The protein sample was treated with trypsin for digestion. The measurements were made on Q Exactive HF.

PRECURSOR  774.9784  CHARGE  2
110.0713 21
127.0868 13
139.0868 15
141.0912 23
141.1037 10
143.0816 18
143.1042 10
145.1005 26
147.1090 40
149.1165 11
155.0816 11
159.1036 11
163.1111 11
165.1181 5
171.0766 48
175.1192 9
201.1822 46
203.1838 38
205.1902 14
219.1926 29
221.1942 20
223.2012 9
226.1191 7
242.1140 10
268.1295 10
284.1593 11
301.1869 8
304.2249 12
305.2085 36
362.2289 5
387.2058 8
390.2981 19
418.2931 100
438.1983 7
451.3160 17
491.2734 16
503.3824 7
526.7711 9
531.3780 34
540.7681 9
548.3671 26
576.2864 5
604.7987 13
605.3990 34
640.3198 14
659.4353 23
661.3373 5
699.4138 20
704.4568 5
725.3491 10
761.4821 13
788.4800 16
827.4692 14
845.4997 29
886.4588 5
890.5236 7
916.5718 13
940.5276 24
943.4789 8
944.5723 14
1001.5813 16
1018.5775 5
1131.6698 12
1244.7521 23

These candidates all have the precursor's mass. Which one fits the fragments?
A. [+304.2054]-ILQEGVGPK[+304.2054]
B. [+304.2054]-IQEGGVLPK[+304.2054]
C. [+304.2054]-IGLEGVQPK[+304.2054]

Answer: A, [+304.2054]-ILQEGVGPK[+304.2054]. Matched b and y ion counts: 15 for A, 5 for B and 5 for C.

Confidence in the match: 99%
What each peak is: 305.2085 -> cleaved tag, 390.2981 -> a1, 418.2931 -> b1, 451.3160 -> y1, 503.3824 -> a2, 531.3780 -> b2, 548.3671 -> y2, 605.3990 -> y3, 659.4353 -> b3, 704.4568 -> y4, 761.4821 -> y5, 788.4800 -> b4, 845.4997 -> b5, 890.5236 -> y6, 916.5718 -> a6, 944.5723 -> b6, 1001.5813 -> b7, 1018.5775 -> y7, 1131.6698 -> y8